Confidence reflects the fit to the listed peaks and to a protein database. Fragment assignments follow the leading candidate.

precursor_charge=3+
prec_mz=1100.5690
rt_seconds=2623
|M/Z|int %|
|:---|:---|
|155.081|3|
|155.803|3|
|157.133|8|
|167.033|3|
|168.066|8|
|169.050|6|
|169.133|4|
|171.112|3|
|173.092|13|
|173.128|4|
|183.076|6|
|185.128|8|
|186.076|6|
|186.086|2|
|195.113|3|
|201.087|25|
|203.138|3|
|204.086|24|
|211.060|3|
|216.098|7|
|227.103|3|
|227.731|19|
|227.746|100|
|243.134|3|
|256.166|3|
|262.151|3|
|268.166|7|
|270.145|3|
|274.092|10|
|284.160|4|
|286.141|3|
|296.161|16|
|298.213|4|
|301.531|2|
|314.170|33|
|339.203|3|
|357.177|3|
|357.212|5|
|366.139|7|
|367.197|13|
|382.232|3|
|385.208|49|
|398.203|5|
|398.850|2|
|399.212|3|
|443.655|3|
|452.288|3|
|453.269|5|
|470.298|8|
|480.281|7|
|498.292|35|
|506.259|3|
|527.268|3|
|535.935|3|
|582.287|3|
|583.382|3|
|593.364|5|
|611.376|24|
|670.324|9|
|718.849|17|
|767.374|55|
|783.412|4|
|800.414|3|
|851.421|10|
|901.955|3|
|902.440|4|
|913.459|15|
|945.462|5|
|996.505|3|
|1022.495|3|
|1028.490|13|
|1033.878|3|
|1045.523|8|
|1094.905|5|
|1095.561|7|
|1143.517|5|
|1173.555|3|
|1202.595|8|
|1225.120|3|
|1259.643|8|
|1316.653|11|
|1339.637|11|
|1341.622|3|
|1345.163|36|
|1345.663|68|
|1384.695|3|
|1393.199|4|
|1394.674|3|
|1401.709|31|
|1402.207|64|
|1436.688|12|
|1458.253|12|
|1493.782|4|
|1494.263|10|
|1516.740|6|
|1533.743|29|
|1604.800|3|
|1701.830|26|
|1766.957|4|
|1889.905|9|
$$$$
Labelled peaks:
mz,ion
1345.663,y25++ isotope
1402.207,y26++ isotope
767.374,y13++
385.208,b4
1345.163,y25++
498.292,b5
314.170,b3
1401.709,y26++
1533.743,y13
1701.830,y15
201.087,b2
611.376,b6
718.849,y12++
296.161,b3-H2O
913.459,y7
173.092,a2
1028.490,y8
367.197,b4-H2O
1436.688,y12
1458.253,y27++
1316.653,y24++
1339.637,y11
851.421,y15++
670.324,y11++
1889.905,y17
1202.595,y22++
157.133,internal AL-CO
185.128,internal AL
470.298,a5
1045.523,y19++
216.098,internal NT
480.281,b5-H2O
183.076,b2-H2O
945.462,y17++
357.212,a4
593.364,b6-H2O
1143.517,y9
1766.957,b18
298.213,internal LAI
1493.782,y28++
1393.199,y26-NH3++
286.141,internal IGD
506.259,internal PPPVD
171.112,internal IG
256.166,internal ALA
399.212,y3
270.145,internal TPA
527.268,y4
1033.878,y29+++
262.151,y2
357.177,internal STPA
195.113,internal PP
583.382,a6
Candidates, best first: {"EALAIIGDINTVTVSTPAPPPVDDSWLQHSR": 0.99}
Modifications: none
Formula: C146H231N39O48
Calculated monoisotopic mass: 3298.6834 Da
Explained intensity: 70%
Cleavages seen: 19 of 30
Observed mass: 3298.685 Da
Order not fixed by the main ion series: E1-A2, D8-I9, N10-V12, T13-V14, S15-T16, P17-A18, P21-V22, S25-L27, S30-R31

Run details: For digestion, trypsin was used. Fragmentation: HCD.